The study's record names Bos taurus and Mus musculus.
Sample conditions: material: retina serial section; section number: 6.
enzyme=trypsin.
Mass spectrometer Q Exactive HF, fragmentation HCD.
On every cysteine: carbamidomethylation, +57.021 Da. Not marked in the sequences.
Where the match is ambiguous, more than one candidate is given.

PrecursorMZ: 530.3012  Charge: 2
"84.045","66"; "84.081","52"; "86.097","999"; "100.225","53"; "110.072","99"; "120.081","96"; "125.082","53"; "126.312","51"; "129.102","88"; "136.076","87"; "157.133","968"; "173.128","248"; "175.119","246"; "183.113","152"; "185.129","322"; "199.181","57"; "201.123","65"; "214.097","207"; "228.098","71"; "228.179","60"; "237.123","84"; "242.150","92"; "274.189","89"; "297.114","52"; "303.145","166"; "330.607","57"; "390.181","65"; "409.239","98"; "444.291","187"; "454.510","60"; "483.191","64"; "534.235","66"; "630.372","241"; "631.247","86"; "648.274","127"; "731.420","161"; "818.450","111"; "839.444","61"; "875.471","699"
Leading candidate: ALGSTWAVVR
How sure: high
PTMs: none | Monoisotopic mass: 1058.5873 Da | Share of listed intensity explained: 62% | Cleavages seen: 7 of 9 | Protein match: Ceramide synthase (Tlcd3b, Q7TNV1) | Residues: 114-123 | Measured neutral mass: 1058.588 Da
Assignments: imm L/I = 86.097, a2 = 157.133, y1 = 175.119, b2 = 185.129, b3 = 242.150, y2 = 274.189, y4 = 444.291, y5 = 630.372, y6 = 731.420, y7 = 818.450, y8 = 875.471